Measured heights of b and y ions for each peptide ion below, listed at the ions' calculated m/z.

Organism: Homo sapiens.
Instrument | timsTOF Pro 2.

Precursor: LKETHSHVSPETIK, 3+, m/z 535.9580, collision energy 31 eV
m/z 260.197, Int. 78 = y2; m/z 361.245, Int. 60 = y3; m/z 371.229, Int. 39 = b3; m/z 417.217, Int. 77 = b7^2+; m/z 472.277, Int. 35 = b4; m/z 499.269, Int. 79 = y9^2+; m/z 558.793, Int. 60 = b10^2+; m/z 567.799, Int. 98 = y10^2+; m/z 587.340, Int. 84 = y5; m/z 609.336, Int. 100 = b5
m/z 618.323, Int. 33 = y11^2+; m/z 623.315, Int. 28 = b11^2+; m/z 673.839, Int. 55 = b12^2+; m/z 674.372, Int. 63 = y6; m/z 682.844, Int. 60 = y12^2+; m/z 746.891, Int. 50 = y13^2+; m/z 773.440, Int. 52 = y7; m/z 833.426, Int. 85 = b7; m/z 910.499, Int. 44 = y8; m/z 932.495, Int. 46 = b8
m/z 997.531, Int. 41 = y9; m/z 1019.527, Int. 36 = b9; m/z 1134.590, Int. 48 = y10

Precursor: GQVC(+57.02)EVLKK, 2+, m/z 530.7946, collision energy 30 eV
m/z 275.208, Int. 65 = y2; m/z 285.156, Int. 47 = b3; m/z 388.292, Int. 79 = y3; m/z 445.186, Int. 45 = b4; m/z 487.360, Int. 85 = y4; m/z 574.229, Int. 46 = b5; m/z 616.403, Int. 58 = y5; m/z 673.297, Int. 39 = b6; m/z 776.433, Int. 94 = y6; m/z 875.502, Int. 100 = y7

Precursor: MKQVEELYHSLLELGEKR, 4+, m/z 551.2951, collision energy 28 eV
m/z 303.214, Int. 63 = y2; m/z 373.181, Int. 91 = b6^2+; m/z 388.201, Int. 59 = b3; m/z 422.748, Int. 83 = y7^2+; m/z 432.257, Int. 55 = y3; m/z 489.278, Int. 100 = y4; m/z 522.806, Int. 85 = y9^2+; m/z 579.784, Int. 68 = b9^2+; m/z 591.336, Int. 50 = y10^2+; m/z 602.362, Int. 65 = y5
m/z 616.312, Int. 7 = b5; m/z 623.300, Int. 66 = b10^2+; m/z 672.867, Int. 84 = y11^2+; m/z 679.842, Int. 57 = b11^2+; m/z 729.409, Int. 49 = y12^2+; m/z 731.405, Int. 45 = y6; m/z 736.384, Int. 64 = b12^2+; m/z 745.355, Int. 22 = b6; m/z 793.930, Int. 47 = y13^2+; m/z 800.906, Int. 45 = b13^2+
m/z 844.489, Int. 78 = y7; m/z 857.448, Int. 37 = b14^2+; m/z 858.439, Int. 37 = b7; m/z 858.452, Int. 64 = y14^2+; m/z 907.986, Int. 47 = y15^2+; m/z 957.573, Int. 61 = y8; m/z 972.015, Int. 52 = y16^2+; m/z 1044.605, Int. 46 = y9; m/z 1181.664, Int. 51 = y10; m/z 1344.727, Int. 22 = y11

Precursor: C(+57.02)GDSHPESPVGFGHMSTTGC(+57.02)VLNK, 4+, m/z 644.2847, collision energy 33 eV
m/z 420.118, Int. 84 = b4; m/z 557.177, Int. 98 = b5; m/z 624.297, Int. 99 = y11^2+; m/z 652.808, Int. 92 = y12^2+; m/z 664.272, Int. 41 = b13^2+; m/z 690.360, Int. 75 = y6; m/z 726.342, Int. 100 = y13^2+; m/z 754.853, Int. 75 = y14^2+; m/z 783.273, Int. 64 = b7; m/z 804.387, Int. 71 = y15^2+
m/z 870.305, Int. 22 = b8; m/z 892.456, Int. 28 = y8; m/z 896.429, Int. 71 = y17^2+; m/z 971.396, Int. 51 = b19^2+; m/z 979.488, Int. 89 = y9; m/z 1110.528, Int. 39 = y10; m/z 1327.537, Int. 50 = b13

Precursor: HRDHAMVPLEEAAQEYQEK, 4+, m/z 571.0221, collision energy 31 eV
m/z 294.167, Int. 38 = b2; m/z 309.149, Int. 70 = b5^2+; m/z 404.214, Int. 28 = y3; m/z 409.194, Int. 36 = b3; m/z 424.203, Int. 100 = b7^2+; m/z 472.730, Int. 61 = b8^2+; m/z 529.272, Int. 54 = b9^2+; m/z 546.253, Int. 26 = b4; m/z 567.277, Int. 58 = y4; m/z 593.793, Int. 65 = b10^2+
m/z 617.290, Int. 42 = b5; m/z 658.314, Int. 82 = b11^2+; m/z 693.833, Int. 40 = b12^2+; m/z 696.320, Int. 38 = y5; m/z 748.331, Int. 34 = b6; m/z 824.378, Int. 27 = y6; m/z 847.399, Int. 51 = b7; m/z 895.416, Int. 51 = y7; m/z 966.453, Int. 19 = y8; m/z 1095.495, Int. 29 = y9
m/z 1186.579, Int. 12 = b10

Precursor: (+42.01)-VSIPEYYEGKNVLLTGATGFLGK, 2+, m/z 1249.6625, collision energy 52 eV
m/z 568.298, Int. 11 = b5; m/z 622.356, Int. 77 = y6; m/z 731.361, Int. 84 = b6; m/z 750.414, Int. 100 = y8; m/z 851.462, Int. 35 = y9; m/z 964.546, Int. 75 = y10